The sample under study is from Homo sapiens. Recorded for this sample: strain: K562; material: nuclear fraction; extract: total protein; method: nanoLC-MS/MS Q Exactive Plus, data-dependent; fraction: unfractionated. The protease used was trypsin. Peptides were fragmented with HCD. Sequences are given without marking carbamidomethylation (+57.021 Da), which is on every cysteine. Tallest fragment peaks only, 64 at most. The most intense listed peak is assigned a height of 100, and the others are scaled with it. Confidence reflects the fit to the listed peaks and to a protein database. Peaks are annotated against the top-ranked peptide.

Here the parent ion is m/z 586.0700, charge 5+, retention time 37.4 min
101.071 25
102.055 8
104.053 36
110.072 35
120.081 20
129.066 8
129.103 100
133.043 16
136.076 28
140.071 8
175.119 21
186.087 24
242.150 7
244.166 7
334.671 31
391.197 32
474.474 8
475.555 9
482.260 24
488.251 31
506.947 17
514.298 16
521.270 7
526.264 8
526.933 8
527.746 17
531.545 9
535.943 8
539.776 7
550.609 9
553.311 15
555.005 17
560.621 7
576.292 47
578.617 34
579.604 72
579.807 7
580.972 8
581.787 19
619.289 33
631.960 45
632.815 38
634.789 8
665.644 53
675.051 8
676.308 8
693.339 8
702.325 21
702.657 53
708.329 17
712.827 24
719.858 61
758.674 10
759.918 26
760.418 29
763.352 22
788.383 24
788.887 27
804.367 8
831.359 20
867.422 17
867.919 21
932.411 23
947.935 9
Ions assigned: 175.12 [y_1 +R], 553.31 [y_4 +KYS], 334.67 [y_5^2 +D], 719.86 [y_12^2], 788.38 [y_13^2 +H], 867.42 [y_15^2 +SA], 578.62 [y_15^3], 631.96 [y_16^3 +C], 665.64 [y_17^3 +T], 708.33 [y_18^3 +Q], 391.20 [b_3 +KFD], 488.25 [b_4 +P], 619.29 [b_5 +M], 676.31 [b_6 +G], 804.37 [b_7 +Q], 101.07 [immonium Q], 104.05 [immonium M], 110.07 [immonium H], 120.08 [immonium F], 133.04 [immonium C(cam)], 136.08 [immonium Y], 788.89 [y_13^2 M+1], 867.92 [y_15^2 M+1]
Putative peptide: KFDPMGQQTCSAHPARFSPDDKYSR
Chance of being right: 90%
Molecular formula: C125H188N38O40S2; Calculated monoisotopic mass: 2925.3286 Da; Precursor error: -5.1 ppm; Explained intensity: 45%; Cleavages seen: 13 of 24; Taxon: Homo sapiens; Neutral mass: 2925.314 Da